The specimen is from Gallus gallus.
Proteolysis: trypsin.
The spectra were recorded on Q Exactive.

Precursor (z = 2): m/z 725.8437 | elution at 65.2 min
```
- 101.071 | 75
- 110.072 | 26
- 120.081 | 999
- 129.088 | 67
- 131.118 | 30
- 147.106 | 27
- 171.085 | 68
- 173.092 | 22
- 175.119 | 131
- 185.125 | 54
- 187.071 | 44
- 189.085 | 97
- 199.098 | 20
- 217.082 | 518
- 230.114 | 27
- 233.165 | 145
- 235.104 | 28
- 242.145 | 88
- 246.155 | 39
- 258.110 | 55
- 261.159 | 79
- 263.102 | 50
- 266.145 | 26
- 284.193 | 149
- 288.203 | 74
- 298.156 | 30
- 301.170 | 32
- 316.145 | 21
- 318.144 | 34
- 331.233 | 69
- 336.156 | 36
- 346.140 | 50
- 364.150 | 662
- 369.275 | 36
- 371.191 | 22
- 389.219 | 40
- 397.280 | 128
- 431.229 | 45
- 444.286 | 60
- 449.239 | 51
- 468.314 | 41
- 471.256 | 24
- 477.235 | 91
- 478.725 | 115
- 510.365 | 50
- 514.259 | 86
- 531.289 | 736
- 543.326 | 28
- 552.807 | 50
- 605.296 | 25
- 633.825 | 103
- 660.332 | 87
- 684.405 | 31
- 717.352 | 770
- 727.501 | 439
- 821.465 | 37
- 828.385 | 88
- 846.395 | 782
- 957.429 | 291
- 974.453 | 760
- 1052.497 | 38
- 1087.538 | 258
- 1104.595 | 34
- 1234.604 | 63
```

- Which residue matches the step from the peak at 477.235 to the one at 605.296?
  The residue mass of glutamine (Q) is 128.059, which matches the gap of 128.061.

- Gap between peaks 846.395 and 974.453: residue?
  Spacing 128.058 -> glutamine (Q), residue mass 128.059.

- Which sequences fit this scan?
  TDFLQEGEPTSAR
Estimated confidence: 99%

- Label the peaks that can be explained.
  101.071 imm(Q), 120.081 imm(F), 175.119 y1+, 187.071 int(EG), 189.085 a2+, 217.082 b2+, 230.114 int(QE-CO), 233.165 int(FL-CO), 246.155 y2+, 258.110 int(QE), 261.159 int(FL), 263.102 int(DF), 336.156 a3+, 346.140 b3-H2O+, 364.150 b3+, 371.191 int(LQE), 389.219 int(FLQ), 449.239 a4+, 477.235 b4+, 478.725 y9-H2O++, 514.259 y5-NH3+, 531.289 y5+, 605.296 b5+, 660.332 y6+, 717.352 y7+, 828.385 y8-H2O+, 846.395 y8+, 957.429 y9-NH3+, 974.453 y9+, 1087.538 y10+, 1234.604 y11+